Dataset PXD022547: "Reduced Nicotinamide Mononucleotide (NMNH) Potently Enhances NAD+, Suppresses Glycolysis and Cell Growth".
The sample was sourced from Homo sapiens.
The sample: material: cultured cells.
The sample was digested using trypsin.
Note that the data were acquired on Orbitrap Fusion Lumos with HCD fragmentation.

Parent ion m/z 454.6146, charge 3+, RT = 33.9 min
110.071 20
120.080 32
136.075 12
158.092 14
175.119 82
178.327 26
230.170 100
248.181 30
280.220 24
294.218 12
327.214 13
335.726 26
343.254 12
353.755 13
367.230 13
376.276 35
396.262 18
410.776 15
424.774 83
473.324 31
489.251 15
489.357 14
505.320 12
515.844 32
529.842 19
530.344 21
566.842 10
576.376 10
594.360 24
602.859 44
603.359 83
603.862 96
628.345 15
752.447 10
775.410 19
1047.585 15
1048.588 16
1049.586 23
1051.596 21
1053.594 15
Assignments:
| m/z | ion |
|---|---|
| 175.119 | y(1) +R |
| 628.345 | y(6) |
| 775.410 | y(7) +F |
| 294.218 | b(1)++ +(+229.16)-K(+229.16) |
| 396.262 | b(3)++ +FG |
| 424.774 | b(4)++ +G |
| 529.842 | b(6)++ +PL |
| 594.360 | b(7)++ +E |
| 158.092 | y(1)-NH3 |
| 120.080 | imm. F |
| 230.170 | whole tag |
| 530.344 | b(6)++ iso1 |
First choice: (+229.16)-K(+229.16)FGGPLER
Confidence: very high
Other candidates: n/a
Matched intensity: 39%
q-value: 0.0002
From protein: Chromodomain-helicase-DNA-binding protein 1 (CHD1, O14646)
Taxon: Homo sapiens
Observed mass: 1360.822 Da
Order not fixed by the main ion series: P5-L6